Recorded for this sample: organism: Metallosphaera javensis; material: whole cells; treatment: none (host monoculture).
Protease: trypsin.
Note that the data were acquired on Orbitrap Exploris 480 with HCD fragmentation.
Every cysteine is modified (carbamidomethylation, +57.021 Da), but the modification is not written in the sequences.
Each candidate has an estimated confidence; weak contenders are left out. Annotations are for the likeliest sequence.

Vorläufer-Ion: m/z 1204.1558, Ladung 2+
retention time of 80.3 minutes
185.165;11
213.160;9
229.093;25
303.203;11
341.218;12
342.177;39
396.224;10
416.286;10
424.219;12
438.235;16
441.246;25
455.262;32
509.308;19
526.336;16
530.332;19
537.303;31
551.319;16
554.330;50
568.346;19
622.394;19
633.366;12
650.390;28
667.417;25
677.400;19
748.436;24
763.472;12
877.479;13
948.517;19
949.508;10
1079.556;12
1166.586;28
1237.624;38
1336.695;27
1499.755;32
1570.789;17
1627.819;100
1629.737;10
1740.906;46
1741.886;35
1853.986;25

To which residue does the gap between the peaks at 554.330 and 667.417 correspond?
Measured gap 113.087 versus residue mass 113.084: a match to leucine or isoleucine (L/I).

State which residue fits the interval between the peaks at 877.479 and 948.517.
A difference of 71.038 is observed; it matches alanine (A), residue mass 71.037.

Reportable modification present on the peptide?
The answer is no.

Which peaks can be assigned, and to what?
y3 +GVK 303.203, y4 +L 416.286, y5 +N 530.332, y6 +F 677.400, y7 +A 748.436, y8 +E 877.479, y9 +A 948.517, y10 +M 1079.556, y11 +S 1166.586, y12 +A 1237.624, y13 +V 1336.695, y14 +Y 1499.755, y15 +A 1570.789, y16 +G 1627.819, y17 +I 1740.906, y18 +L 1853.986, b2 +LV 213.160, b4 +NN 441.246, b5 +L 554.330, b6 +L 667.417, b4-NH3 424.219, b5-NH3 537.303, b6-NH3 650.390, b7-NH3 763.472, a2 185.165, a5 526.336, int. NN 229.093, int. NLL 341.218, int. NNL 342.177, int. NNLL 455.262

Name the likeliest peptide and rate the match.
LVNNLLIGAYVASMAEAFNLGVK
Reliability: 0.99
Not ruled out: none found